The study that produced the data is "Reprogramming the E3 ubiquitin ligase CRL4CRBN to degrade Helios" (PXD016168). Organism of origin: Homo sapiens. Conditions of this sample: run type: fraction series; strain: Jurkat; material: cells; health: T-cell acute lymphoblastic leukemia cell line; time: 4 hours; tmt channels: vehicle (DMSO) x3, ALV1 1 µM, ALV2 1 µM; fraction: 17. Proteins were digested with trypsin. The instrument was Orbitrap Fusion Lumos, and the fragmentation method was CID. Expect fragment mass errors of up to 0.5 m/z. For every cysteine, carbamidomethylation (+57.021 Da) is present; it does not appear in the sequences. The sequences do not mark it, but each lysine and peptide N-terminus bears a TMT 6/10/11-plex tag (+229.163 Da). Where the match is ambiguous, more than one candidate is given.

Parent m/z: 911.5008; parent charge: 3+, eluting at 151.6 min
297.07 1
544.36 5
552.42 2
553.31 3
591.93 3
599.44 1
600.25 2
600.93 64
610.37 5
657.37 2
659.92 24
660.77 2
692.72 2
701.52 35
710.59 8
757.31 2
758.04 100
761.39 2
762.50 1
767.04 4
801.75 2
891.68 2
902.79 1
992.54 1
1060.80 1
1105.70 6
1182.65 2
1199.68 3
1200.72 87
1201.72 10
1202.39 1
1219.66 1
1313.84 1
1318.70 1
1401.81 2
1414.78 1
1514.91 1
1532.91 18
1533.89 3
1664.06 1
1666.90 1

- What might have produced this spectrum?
  AQGLYETINVTIPPGTQTDQK
P(correct): 99%

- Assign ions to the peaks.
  [(553.31, "b8(2+)"), (599.44, "b4"), (600.93, "y9(2+)"), (610.37, "b9(2+)"), (659.92, "b10(2+)"), (701.52, "b11-H2O(2+)"), (710.59, "b11(2+)"), (767.04, "b12(2+)"), (1105.70, "b8"), (1182.65, "y9-H2O"), (1200.72, "y9"), (1313.84, "y10"), (1318.70, "b10"), (1401.81, "b11-H2O"), (1414.78, "y11"), (1532.91, "b12"), (1533.89, "b12 13C")]

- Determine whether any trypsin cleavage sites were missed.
  Count: 0.